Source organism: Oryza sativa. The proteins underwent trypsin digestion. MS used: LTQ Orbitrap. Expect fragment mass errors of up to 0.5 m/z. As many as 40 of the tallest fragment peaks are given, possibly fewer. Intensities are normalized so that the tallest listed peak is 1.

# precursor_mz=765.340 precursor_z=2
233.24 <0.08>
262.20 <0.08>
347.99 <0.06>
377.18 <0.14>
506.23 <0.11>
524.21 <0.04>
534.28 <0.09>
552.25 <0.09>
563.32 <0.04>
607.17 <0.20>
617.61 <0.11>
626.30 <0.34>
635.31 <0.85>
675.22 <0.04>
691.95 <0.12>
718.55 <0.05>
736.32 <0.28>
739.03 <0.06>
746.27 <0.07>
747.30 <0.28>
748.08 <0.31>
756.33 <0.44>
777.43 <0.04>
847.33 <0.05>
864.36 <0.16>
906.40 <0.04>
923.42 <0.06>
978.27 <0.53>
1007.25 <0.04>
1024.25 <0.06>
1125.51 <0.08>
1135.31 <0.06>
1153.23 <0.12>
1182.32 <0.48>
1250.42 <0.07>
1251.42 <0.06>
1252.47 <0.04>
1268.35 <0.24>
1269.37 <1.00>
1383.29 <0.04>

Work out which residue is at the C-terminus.
K, lysine.

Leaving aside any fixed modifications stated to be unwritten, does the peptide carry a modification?
No, none to report.

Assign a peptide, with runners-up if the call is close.
FLSGFNQETEDDK - 0.99

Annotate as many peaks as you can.
a_2 = 233.24 | y_2 = 262.20 | b_3 = 347.99 | y_3 = 377.18 | y_4 = 506.23 | a_5 = 524.21 | b_5-H2O = 534.28 | b_5 = 552.25 | y_9++ = 563.32 | y_5 = 607.17 | y_11-H2O++ = 626.30 | y_11++ = 635.31 | y_12++ = 691.95 | y_6 = 736.32 | prec-H2O++ = 756.33 | b_7-NH3 = 777.43 | y_7-NH3 = 847.33 | y_7 = 864.36 | b_8-NH3 = 906.40 | b_8 = 923.42 | y_8 = 978.27 | b_9-NH3 = 1007.25 | b_9 = 1024.25 | y_9 = 1125.51 | b_10-H2O = 1135.31 | b_10 = 1153.23 | y_10 = 1182.32 | b_11-H2O = 1250.42 | b_11 = 1268.35 | y_11 = 1269.37

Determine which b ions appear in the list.
b3, b5, b8, b9, b10 and b11.